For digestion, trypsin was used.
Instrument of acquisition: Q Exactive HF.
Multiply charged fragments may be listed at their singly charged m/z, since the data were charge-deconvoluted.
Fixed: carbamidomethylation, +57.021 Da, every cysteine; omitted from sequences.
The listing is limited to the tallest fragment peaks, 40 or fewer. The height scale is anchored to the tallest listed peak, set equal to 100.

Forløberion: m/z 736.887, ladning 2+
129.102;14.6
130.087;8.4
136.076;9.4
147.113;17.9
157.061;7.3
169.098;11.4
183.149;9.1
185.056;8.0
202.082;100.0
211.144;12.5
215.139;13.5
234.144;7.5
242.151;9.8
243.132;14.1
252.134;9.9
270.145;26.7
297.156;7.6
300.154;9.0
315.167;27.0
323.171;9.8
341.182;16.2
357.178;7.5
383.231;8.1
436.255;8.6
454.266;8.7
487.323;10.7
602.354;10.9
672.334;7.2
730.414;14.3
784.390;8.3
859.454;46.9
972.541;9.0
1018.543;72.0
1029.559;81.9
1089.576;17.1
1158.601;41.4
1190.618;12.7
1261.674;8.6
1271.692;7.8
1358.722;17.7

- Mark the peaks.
  147.113 (y1) | 487.323 (y4) | 602.354 (y5) | 730.414 (y6) | 859.454 (y7) | 972.541 (y8) | 1029.559 (y9) | 1158.601 (y10) | 1271.692 (y11) | 202.082 (b2) | 315.167 (b3) | 129.102 (y1-H2O) | 130.087 (y1-NH3) | 185.056 (b2-NH3) | 297.156 (b3-H2O) | 215.139 (internal LE-CO) | 242.151 (internal QL) | 243.132 (internal LE) | 300.154 (internal LEG) | 357.178 (internal NLE)

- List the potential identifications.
  SNLEGIEQDQLVK
Match probability: 99%
Other possibilities: none